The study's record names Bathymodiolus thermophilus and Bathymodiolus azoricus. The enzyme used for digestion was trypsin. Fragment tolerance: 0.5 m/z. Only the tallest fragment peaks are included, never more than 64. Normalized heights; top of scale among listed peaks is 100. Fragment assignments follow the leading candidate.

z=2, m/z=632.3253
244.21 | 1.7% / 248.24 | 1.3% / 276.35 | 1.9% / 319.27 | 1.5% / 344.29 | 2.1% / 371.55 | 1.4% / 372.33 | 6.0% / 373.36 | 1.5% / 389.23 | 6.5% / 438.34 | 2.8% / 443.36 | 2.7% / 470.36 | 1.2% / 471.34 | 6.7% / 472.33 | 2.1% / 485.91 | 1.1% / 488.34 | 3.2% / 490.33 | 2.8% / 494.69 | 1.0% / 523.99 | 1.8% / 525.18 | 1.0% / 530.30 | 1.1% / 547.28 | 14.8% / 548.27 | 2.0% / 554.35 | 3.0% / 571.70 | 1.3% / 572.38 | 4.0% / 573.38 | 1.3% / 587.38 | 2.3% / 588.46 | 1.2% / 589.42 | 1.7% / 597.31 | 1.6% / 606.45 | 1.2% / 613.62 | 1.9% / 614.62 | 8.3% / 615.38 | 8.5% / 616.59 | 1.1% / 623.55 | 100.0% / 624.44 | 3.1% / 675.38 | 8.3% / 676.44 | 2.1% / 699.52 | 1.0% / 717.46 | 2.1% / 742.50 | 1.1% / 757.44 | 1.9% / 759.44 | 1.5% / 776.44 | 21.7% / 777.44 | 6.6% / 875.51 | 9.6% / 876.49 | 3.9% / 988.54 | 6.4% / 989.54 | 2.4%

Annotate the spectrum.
{"y3 +SGR": 319.27, "y5 +GN": 490.33, "y6 +G": 547.28, "y7 +Q": 675.38, "y8 +T": 776.44, "y9 +V": 875.51, "y9^2+": 438.34, "y10 +I": 988.54, "b3 +QFI": 389.23, "b4 +V": 488.34, "b6 +TQ": 717.46, "b3-NH3": 372.33, "b4-NH3": 471.34, "b5-NH3": 572.38, "p-H2O^2+": 623.55, "b3-NH3 isotope": 373.36, "y6 isotope": 548.27, "b5-NH3 isotope": 573.38, "y7 isotope": 676.44, "y8 isotope": 777.44, "y9 isotope": 876.49, "y10 isotope": 989.54}

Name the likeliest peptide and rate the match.
QFIVTQGGNSGR - very high

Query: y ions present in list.
y3, y5, y6, y7, y8, y9 and y10.

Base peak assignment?
At m/z 623.55: p-H2O^2+, corresponding to the whole peptide after loss of water.

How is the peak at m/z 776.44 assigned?
That's y8 at m/z 776.44, in other words the last 8 residues (TQGGNSGR), charge 1+.